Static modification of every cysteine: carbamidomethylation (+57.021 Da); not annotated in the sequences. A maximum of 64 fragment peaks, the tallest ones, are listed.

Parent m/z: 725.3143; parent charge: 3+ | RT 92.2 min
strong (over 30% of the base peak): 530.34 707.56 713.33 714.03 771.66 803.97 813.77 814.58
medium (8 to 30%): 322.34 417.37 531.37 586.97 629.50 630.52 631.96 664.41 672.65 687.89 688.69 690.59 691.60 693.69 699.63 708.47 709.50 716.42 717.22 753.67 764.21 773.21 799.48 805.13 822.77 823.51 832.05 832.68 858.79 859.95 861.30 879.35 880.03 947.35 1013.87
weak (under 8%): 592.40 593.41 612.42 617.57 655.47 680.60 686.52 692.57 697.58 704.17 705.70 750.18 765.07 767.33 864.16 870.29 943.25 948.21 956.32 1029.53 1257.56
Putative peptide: VYCDM[Oxidation]NTEN[Deamidated]GGWTVIQNR
Probability correct: 60%
Competing matches: none found
Annotation: y3 at 417.37, y4 at 530.34, y4 13C at 531.37, b10-H2O²⁺ at 592.40, y5-NH3 at 612.42, y5 at 629.50, y5 13C at 630.52, b12-H2O²⁺ at 714.03, b6 at 799.48, b14-H2O²⁺ at 813.77, b15²⁺ at 879.35, b8 at 1029.53

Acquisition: Species: Homo sapiens. Sample conditions: material: carotid atherosclerotic plaque tissue; clinical group: carotid atherosclerosis; method: SDS-PAGE in-gel tryptic digest, label-free LC-MS/MS; fraction: gel band 1. The protein sample was treated with trypsin for digestion. The spectra were recorded with CID fragmentation. Fragments were measured at unit resolution, so match them within 0.5 m/z.